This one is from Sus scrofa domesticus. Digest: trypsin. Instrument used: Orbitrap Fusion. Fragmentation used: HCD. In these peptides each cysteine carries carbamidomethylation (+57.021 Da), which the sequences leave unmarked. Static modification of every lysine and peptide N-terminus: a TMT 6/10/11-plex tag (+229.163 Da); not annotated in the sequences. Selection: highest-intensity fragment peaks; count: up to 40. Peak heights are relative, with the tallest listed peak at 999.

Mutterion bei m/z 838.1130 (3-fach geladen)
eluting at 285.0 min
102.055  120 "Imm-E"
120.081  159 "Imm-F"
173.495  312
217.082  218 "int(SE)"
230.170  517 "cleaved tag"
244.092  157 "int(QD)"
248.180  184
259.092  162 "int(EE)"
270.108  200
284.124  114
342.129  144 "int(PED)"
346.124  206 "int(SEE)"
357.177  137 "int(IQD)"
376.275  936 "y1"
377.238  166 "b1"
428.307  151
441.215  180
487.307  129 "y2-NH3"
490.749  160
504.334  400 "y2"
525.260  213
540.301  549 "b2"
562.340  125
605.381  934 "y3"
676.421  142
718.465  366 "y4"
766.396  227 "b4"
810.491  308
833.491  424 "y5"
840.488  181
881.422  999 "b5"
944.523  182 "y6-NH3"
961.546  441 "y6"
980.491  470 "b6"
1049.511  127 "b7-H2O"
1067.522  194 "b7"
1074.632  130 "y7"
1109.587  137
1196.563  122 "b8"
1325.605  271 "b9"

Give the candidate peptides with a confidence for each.
FYPEDVSEELIQDITQK
Estimated probability: 0.99

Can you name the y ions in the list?
y1, y2, y3, y4, y5, y6 and y7.

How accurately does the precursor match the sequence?
The mass error is +0.9 ppm, as the calculated m/z is 838.1123.

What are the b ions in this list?
b1, b2, b4, b5, b6, b7, b8 and b9.